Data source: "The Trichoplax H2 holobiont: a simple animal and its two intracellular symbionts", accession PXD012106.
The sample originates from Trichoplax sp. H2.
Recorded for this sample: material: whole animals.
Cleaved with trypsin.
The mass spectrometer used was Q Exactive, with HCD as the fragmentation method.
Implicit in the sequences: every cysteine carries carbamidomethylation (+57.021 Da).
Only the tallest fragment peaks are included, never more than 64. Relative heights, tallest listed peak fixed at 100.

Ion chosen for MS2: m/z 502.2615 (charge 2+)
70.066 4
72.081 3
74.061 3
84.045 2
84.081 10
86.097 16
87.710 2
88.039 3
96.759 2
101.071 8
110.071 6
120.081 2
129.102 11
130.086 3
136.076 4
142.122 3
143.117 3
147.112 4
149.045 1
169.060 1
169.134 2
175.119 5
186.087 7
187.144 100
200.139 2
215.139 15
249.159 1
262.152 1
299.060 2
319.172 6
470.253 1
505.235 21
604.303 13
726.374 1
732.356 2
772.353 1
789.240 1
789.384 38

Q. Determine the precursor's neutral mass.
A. Applying (m/z − 1.00728) × 2 yields 1002.508 Da.

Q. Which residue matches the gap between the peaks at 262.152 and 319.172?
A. That is a gap of 57.020, so it matches glycine (G) (residue mass 57.021).

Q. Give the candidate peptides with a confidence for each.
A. TIGQVGEGSR
Posterior probability: 0.99

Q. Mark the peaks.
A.
ion	m/z
a2	187.14
y8	789.38
y5	505.24
Imm-L/I	86.10
b2	215.14
y6	604.30
Imm-Q	101.07
internal-GQ	186.09
y3	319.17
y1	175.12
Imm-V	72.08
a1	74.06
Imm-E-H2O	84.05
y7	732.36
y8-NH3	772.35
y2	262.15

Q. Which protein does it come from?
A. Aldehyde dehydrogenase domain-containing protein (TRIADDRAFT_23891, B3RW19, Trichoplax adhaerens), residues 598 to 607.

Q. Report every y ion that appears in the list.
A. y1, y2, y3, y5, y6, y7 and y8.

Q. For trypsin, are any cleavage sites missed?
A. No missed cleavages.

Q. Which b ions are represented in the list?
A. b2.